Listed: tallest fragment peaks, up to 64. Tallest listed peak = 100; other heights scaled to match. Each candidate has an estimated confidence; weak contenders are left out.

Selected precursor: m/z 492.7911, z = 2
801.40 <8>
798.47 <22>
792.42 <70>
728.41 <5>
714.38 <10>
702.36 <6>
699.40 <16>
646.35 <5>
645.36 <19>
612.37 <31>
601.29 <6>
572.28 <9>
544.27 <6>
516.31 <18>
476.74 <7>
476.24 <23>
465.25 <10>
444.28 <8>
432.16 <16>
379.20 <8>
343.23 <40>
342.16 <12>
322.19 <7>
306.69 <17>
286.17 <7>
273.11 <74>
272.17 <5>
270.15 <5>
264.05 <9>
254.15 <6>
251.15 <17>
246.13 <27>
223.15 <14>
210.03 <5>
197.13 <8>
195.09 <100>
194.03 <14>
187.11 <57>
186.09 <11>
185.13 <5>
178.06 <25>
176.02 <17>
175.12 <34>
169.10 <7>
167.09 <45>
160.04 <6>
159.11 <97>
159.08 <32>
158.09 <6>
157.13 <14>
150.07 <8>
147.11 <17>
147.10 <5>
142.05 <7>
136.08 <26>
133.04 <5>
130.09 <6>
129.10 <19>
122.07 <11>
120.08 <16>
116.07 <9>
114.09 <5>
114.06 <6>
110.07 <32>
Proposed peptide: SVVSPATPVK
Confidence: 99%
Backbone bonds with an ion: 6 of 9; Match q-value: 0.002; Cleavage: one end was not made by the enzyme
Assigned peaks:
ion	m/z
y1-H2O+	129.10
y1-NH3+	130.09
y1+	147.11
a2+	159.11
b2-H2O+	169.10
b2+	187.11
internal PAT	270.15
b3+	286.17
y6++	306.69
y3+	343.23
y4+	444.28
y6+	612.37
y7+	699.40
y8+	798.47

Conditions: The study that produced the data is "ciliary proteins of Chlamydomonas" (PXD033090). Origin (species): Chlamydomonas reinhardtii. Recorded for this sample: strain: 21gr (CC-1690, mt+); genotype: wild type; material: cilia. Protease: trypsin. Instrument: Q Exactive HF, HCD.